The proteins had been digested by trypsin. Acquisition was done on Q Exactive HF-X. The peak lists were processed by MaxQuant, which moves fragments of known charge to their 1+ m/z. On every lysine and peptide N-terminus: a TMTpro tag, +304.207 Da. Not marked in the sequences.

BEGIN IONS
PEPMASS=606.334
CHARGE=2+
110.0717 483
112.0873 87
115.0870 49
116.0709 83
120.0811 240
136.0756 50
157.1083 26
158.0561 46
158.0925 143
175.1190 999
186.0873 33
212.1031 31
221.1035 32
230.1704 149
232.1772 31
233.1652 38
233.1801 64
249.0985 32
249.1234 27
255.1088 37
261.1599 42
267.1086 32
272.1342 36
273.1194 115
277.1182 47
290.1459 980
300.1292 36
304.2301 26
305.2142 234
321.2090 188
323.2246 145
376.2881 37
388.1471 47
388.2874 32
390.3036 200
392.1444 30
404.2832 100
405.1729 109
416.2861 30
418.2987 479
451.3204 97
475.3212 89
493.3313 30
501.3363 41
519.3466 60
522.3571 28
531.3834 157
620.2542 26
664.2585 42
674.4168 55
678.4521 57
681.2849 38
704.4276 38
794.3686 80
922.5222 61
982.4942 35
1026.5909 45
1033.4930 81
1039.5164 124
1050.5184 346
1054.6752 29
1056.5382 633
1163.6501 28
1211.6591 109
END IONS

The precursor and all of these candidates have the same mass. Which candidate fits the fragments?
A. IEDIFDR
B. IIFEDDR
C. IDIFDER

Candidate B, IIFEDDR.

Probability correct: 0.99
Ions assigned:
mz,ion
175.1190,y_1
290.1459,y_2
405.1729,y_3
681.2849,y_5
794.3686,y_6
418.2987,b_1
531.3834,b_2
678.4521,b_3
922.5222,b_5
157.1083,y_1-H2O
158.0925,y_1-NH3
272.1342,y_2-H2O
273.1194,y_2-NH3
388.1471,y_3-NH3
664.2585,y_5-NH3
390.3036,a_1
1211.6591,parent
233.1652,int. IF-CO
249.1234,int. FE-CO
261.1599,int. IF
277.1182,int. FE
392.1444,int. FED
112.0873,immonium R-NH3
120.0811,immonium F
305.2142,intact tag